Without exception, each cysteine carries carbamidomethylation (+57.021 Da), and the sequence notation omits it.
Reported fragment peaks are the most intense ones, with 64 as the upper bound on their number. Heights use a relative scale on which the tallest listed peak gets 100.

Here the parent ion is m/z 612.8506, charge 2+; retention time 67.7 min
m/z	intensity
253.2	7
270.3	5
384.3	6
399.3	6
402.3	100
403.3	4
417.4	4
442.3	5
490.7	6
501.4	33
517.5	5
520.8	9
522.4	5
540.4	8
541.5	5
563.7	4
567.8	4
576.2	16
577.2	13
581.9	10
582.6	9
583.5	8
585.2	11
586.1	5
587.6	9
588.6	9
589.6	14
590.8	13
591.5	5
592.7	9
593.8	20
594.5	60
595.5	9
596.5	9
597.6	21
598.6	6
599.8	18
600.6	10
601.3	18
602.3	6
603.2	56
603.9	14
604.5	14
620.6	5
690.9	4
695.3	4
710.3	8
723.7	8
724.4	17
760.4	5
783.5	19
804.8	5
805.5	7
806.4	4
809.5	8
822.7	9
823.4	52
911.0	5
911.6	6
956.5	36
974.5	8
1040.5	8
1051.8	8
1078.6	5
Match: IAEQYLVPSAK[Label:13C(6)], 0.35
Neutral mass: 1223.687 Da
What each peak is: 620.6 = y6, 783.5 = y7, 911.6 = y8, 1040.5 = y9, 520.8 = y9^2+, 442.3 = b4, 603.9 = p-18^2+

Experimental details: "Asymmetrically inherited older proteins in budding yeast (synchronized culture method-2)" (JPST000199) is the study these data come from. Sampled organism(s): Saccharomyces cerevisiae. Digested with trypsin. The peptides were measured on LTQ Orbitrap. Expect fragment mass errors of up to 0.5 m/z.